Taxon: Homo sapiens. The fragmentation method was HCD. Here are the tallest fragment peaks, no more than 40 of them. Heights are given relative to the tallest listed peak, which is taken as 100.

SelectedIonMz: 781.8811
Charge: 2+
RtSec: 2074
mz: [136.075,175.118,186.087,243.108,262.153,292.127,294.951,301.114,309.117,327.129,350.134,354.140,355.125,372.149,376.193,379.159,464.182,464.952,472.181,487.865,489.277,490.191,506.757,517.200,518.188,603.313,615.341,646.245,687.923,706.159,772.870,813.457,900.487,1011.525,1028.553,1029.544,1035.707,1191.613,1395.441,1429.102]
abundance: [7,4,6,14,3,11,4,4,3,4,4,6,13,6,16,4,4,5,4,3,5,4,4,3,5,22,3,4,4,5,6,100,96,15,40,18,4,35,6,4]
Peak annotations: y1 +R = 175.118, y2 +S = 262.153, y3 +N = 376.193, y4 +L = 489.277, y5 +N = 603.313, y7 +PI = 813.457, y8 +S = 900.487, y9 +Q = 1028.553, y10 +Y = 1191.613, b2 +AN = 186.087, b3 +G = 243.108, b4 +E = 372.149, y9-NH3 = 1011.525, b4-H2O = 354.140, b4-NH3 = 355.125, b5-H2O = 517.200, b5-NH3 = 518.188, b6-NH3 = 646.245, precursor-H2O^2 = 772.870, int YQ = 292.127, int NGE = 301.114, int GEY = 350.134, int YQS = 379.159, immonium Y = 136.075
Ranked matches: {"ANGEYQSPINLNSR": "99%"}
PTMs: none; Molecular formula: C65H103N21O24; Theoretical neutral mass: 1561.7485 Da; Error: -0.5 ppm; Backbone bonds with an ion: 11 of 13; Observed mass: 1561.748 Da; Order not shown by the fragments: A1-N2, P8-I9